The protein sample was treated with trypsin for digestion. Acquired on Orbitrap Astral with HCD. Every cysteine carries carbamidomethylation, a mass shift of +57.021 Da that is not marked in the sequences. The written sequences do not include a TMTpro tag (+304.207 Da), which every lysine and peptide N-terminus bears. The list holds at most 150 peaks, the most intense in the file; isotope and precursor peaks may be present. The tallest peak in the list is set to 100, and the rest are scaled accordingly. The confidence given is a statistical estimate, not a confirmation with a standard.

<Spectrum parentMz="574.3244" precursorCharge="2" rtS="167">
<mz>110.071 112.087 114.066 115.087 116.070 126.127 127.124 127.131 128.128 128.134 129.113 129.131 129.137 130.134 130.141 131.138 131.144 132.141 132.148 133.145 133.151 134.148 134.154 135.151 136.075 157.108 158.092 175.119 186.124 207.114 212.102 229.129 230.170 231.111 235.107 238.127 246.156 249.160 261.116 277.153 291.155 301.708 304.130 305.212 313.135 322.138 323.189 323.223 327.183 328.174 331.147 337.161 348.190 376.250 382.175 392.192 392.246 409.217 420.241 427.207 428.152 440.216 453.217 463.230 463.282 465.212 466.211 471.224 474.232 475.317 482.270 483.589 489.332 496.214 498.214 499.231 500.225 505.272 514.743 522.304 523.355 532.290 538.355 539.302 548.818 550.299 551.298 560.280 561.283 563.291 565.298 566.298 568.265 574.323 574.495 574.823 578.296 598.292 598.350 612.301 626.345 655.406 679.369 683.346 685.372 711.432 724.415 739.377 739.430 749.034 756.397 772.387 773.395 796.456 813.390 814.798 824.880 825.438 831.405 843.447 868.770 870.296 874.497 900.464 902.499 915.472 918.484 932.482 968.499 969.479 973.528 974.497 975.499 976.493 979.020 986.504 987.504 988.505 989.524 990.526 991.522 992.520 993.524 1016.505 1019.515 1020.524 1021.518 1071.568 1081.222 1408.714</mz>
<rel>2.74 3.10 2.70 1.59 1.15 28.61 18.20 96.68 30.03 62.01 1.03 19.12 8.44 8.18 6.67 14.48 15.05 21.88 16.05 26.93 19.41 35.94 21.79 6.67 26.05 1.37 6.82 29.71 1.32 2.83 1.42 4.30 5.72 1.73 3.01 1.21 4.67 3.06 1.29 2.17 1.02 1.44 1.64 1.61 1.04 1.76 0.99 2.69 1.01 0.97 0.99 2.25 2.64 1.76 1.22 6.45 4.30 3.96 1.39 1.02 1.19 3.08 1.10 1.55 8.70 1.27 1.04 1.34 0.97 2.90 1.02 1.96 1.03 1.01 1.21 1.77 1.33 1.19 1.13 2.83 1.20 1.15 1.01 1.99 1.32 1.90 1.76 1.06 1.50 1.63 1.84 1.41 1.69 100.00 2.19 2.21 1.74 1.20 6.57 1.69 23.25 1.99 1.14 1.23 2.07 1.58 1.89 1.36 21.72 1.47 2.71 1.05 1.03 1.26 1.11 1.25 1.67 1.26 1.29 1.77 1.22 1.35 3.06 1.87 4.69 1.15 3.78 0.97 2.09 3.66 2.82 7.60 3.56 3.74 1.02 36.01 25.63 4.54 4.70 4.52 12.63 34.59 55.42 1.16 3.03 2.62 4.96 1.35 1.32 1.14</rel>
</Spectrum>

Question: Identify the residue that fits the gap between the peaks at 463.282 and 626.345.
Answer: Gap of 163.063 observed, consistent with residue mass 163.063 for tyrosine (Y).

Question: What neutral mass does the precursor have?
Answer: Applying (m/z − 1.00728) × 2 yields 1146.634 Da.

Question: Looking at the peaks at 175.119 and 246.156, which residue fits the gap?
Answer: Here the gap is 71.037, a match for alanine (A) with its residue mass of 71.037.

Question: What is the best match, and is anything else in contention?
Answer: SAYLYAR - 0.99

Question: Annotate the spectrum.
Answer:
ion	m/z
y1	175.119
y2	246.156
y3	409.217
y4	522.304
y5	685.372
y6	756.397
b1	392.246
b2	463.282
b3	626.345
b4	739.430
b5	902.499
b6	973.528
y1-H2O	157.108
y1-NH3	158.092
y2-NH3	229.129
y3-NH3	392.192
y4-NH3	505.272
y6-NH3	739.377
a3	598.350
a4	711.432
a5	874.497
prec 2+	574.323
internal AYL	348.190
internal YLY	440.216
imm R-NH3	112.087
imm R	129.113
imm Y	136.075
cleaved tag	305.212
reporter	126.127
reporter	127.124
reporter	127.131
reporter	128.128
reporter	128.134
reporter	129.131
reporter	129.137
reporter	130.134
reporter	130.141
reporter	131.138
reporter	131.144
reporter	132.141
reporter	132.148
reporter	133.145
reporter	133.151
reporter	134.148
reporter	134.154
reporter	135.151
prec 2+ M+1	574.823

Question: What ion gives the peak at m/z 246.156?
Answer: m/z: 246.156 | Ion: y2 | Description: the last 2 residues (AR), charge 1+

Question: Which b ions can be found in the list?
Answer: b1, b2, b3, b4, b5 and b6.